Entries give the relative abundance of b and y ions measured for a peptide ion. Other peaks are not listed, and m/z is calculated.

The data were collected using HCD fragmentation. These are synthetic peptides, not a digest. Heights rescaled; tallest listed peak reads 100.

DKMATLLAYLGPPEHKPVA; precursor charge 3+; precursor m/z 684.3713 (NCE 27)
437.743 (100) y8++
874.478 (94) y8
931.500 (81) y9
844.460 (64) b8
466.253 (61) y9++
838.972 (58) y16++
904.492 (58) y17++
1007.523 (41) b9
803.454 (41) y15++
639.846 (37) y12++
244.129 (34) b2
286.176 (33) y3
777.425 (30) y7
589.318 (30) b11++
375.170 (30) b3
696.388 (26) y13++
522.795 (25) y10++
604.327 (25) y11++
660.339 (19) b6
422.733 (19) b8++
773.423 (19) b7
981.529 (18) b18++
1044.584 (17) y10
752.930 (16) y14++
446.207 (16) b4
414.271 (14) y4
1120.607 (13) b10
1177.629 (10) b11
1278.684 (10) y12
504.265 (10) b9++
189.123 (9) y2
276.169 (9) y5++

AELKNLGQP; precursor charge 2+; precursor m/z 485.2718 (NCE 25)
116.071 (100) y1
854.473 (85) b8
201.087 (29) b2
726.414 (24) b7
427.740 (13) b8++
669.393 (12) b6
656.373 (10) y6
769.457 (9) y7

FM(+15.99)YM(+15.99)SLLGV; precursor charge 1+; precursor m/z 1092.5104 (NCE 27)
805.326 (100) b6
918.410 (99) b7
605.210 (64) b4
975.431 (33) b8
458.174 (33) b3
692.242 (30) b5
295.111 (22) b2
798.407 (22) y7
635.343 (9) y6

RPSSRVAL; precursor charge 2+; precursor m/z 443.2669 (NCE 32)
729.425 (100) y7
292.667 (24) b5++
365.216 (19) y7++
132.102 (17) y1
203.139 (16) y2
377.720 (16) b7++
632.373 (14) y6
342.201 (6) b6++
545.341 (4) y5
254.161 (3) b2
341.193 (3) b3
458.309 (2) y4

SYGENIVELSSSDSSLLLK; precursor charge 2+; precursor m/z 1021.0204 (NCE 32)
1377.747 (100) y13
1278.679 (91) y12
1036.552 (87) y10
1149.636 (64) y11
664.294 (42) b6
949.520 (34) y9
660.429 (22) y6
862.488 (19) y8
551.210 (18) b5
251.103 (15) b2
373.281 (15) y3
1490.831 (14) y14
308.124 (14) b3
260.197 (13) y2
486.365 (12) y4
437.167 (11) b4
1604.874 (10) y15
1005.489 (10) b9
573.397 (10) y5
775.456 (9) y7
147.113 (8) y1
763.362 (7) b7
892.405 (6) b8
1790.938 (2) y17
1092.521 (1) b10